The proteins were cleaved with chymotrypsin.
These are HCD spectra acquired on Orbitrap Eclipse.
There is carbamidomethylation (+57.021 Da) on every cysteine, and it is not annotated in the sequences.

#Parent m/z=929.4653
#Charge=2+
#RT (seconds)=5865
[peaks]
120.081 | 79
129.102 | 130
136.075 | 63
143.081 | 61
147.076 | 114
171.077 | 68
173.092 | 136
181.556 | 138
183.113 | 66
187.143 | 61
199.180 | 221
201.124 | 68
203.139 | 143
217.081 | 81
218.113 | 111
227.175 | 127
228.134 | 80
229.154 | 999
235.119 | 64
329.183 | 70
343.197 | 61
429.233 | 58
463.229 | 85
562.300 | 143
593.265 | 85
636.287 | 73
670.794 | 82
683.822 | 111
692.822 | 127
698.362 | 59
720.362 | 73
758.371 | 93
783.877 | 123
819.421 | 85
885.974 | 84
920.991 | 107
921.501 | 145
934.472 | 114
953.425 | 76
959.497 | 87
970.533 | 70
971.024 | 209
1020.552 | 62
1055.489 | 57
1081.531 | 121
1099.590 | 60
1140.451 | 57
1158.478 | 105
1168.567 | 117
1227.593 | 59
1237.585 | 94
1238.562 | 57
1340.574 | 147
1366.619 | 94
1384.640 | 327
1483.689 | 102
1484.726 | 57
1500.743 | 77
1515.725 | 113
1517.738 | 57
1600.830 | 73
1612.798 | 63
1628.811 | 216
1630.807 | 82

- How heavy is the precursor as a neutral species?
  The m/z less the proton mass (1.00728), all multiplied by 2, is 1856.916 Da.

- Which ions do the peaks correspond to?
  203.139 -> y2 +AL, 227.175 -> b2 +LI, 429.233 -> b4 +DS, 720.362 -> b7 +PGH, 819.421 -> b8 +V, 934.472 -> b9 +D, 1081.531 -> b10 +F, 1168.567 -> b11 +S, 1384.640 -> b13 +SE, 692.822 -> b13^2+, 1483.689 -> b14 +V, 1237.585 -> b12-H2O, 1366.619 -> b13-H2O, 683.822 -> b13-H2O^2+, 783.877 -> b15-H2O^2+, 199.180 -> a2, 343.197 -> int(VTAA), 120.081 -> Imm-F

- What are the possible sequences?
  LIDSPGHVDFSSEVTAAL (high, 99%)

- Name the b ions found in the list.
  b2, b4, b7, b8, b9, b10, b11, b13 and b14.